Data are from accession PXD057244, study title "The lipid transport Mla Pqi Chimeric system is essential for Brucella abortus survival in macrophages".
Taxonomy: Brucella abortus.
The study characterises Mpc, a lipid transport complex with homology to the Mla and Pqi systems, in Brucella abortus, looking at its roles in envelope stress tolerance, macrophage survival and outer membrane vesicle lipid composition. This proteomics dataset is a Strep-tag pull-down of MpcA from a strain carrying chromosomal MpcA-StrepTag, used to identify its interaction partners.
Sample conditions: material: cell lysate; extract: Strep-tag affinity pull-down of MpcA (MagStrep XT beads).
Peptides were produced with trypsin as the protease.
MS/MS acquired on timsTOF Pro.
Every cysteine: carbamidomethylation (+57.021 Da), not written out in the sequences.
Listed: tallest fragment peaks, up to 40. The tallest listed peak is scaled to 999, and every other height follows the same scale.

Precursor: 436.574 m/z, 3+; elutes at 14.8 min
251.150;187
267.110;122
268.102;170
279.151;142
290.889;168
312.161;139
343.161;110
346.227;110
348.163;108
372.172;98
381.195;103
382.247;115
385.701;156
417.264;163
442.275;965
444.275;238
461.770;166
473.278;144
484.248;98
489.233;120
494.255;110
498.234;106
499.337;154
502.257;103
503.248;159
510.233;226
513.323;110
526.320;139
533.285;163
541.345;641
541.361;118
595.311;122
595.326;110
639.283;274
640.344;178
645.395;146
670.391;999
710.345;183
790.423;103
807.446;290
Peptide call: KDGSLHEVPAVR, 90%
Modifications: none
Chemical formula: C56H94N18O18
Theoretical neutral mass: 1306.6993 Da
Matched intensity: 38%
Backbone bonds with an ion: 4 of 11
Species: Brucella abortus
Precursor neutral mass: 1306.700 Da
Order taken from the database: K1-L5, P9-R12
Fragment annotation:
442.275 y(4)
541.345 y(5)
670.391 y(6)
807.446 y(7)
790.423 y(7)-NH3
484.248 b(5)-NH3